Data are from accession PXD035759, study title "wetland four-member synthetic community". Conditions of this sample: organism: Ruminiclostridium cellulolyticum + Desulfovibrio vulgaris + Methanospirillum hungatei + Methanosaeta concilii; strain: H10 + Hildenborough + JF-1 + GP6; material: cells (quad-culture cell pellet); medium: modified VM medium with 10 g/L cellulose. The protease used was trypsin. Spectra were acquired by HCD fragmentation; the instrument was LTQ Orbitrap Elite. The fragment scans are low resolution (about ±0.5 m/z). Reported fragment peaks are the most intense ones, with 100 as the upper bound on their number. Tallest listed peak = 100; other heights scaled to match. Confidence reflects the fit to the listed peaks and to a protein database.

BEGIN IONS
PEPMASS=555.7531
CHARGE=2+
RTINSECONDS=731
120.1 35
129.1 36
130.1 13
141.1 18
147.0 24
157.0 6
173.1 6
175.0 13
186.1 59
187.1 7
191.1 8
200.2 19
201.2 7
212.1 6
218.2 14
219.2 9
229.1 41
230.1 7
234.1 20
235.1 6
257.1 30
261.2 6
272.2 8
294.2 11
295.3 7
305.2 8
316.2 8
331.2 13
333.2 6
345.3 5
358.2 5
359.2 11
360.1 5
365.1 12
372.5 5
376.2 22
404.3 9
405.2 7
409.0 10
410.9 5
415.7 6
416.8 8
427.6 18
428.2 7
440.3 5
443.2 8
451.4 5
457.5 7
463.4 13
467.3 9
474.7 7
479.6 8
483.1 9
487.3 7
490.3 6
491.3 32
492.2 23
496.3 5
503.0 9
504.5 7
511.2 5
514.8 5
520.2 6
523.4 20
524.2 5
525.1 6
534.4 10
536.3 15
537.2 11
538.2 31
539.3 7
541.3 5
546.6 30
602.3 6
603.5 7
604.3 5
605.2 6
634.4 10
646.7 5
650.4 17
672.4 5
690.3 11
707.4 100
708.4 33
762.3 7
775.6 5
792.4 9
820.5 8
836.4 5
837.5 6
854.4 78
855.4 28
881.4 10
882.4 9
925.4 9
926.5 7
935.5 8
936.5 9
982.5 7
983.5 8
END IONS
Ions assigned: 147.0 [y1], 234.1 [y2], 365.1 [y3], 536.3 [y5], 650.4 [y6], 707.4 [y7], 854.4 [y8], 925.4 [y9], 463.4 [y9 2+], 982.5 [y10], 520.2 [y11 2+], 129.1 [b2], 186.1 [b3], 257.1 [b4], 404.3 [b5], 690.3 [y7-NH3], 836.4 [y8-H2O], 837.5 [y8-NH3], 443.2 [b6-H2O], 376.2 [a5], 936.5 [a11], 546.6 [precursor-H2O 2+], 120.1 [imm. F], 708.4 [y7 isotope], 855.4 [y8 isotope], 926.5 [y9 isotope]
Putative peptide: AGGAFGNGNMSK
Est. probability: 0.99
Next best: -
Formula: C45H71N15O16S | Theoretical neutral mass: 1109.4924 Da | Backbone bonds with an ion: 10 of 11 | Protein: Cellulosome anchoring protein cohesin region (Ccel_0728, B8I7V0) | Position in protein: 1521-1532 | Species: Ruminiclostridium cellulolyticum | Observed mass: 1109.492 Da | Stretches of unproven order: G8-N9